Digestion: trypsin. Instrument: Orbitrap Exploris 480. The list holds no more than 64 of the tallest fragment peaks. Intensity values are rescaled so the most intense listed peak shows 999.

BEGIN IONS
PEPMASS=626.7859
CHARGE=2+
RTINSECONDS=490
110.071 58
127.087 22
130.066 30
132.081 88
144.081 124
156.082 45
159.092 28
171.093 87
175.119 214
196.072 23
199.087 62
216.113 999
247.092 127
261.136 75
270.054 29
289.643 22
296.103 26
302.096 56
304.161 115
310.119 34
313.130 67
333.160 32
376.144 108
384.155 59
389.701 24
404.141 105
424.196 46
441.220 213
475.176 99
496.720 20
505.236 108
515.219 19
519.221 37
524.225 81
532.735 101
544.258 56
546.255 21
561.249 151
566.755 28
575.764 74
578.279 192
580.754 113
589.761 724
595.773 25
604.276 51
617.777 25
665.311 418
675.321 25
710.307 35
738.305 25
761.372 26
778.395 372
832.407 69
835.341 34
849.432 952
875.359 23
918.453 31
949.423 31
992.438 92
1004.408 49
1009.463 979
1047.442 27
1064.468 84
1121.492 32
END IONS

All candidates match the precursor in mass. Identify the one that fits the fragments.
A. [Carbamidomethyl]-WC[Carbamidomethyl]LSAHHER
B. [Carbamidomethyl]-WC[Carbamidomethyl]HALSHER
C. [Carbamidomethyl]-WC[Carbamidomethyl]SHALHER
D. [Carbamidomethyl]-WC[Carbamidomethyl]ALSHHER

D, which is [Carbamidomethyl]-WC[Carbamidomethyl]ALSHHER. b and y ions matched: 10 for A, 8 for B, 8 for C and 14 for D.

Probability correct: 90%
Peak assignments: 110.071 = imm(H) | 159.092 = imm(W) | 175.119 = y1 | 216.113 = a1 | 289.643 = y4²⁺ | 304.161 = y2 | 333.160 = y5²⁺ | 376.144 = a2 | 389.701 = y6²⁺ | 404.141 = b2 | 424.196 = y3-NH3 | 441.220 = y3 | 475.176 = b3 | 496.720 = y8-NH3²⁺ | 505.236 = y8²⁺ | 561.249 = y4-NH3 | 578.279 = y4 | 617.777 = p-H2O²⁺ | 665.311 = y5 | 761.372 = y6-NH3 | 778.395 = y6 | 832.407 = y7-NH3 | 849.432 = y7 | 992.438 = y8-NH3 | 1009.463 = y8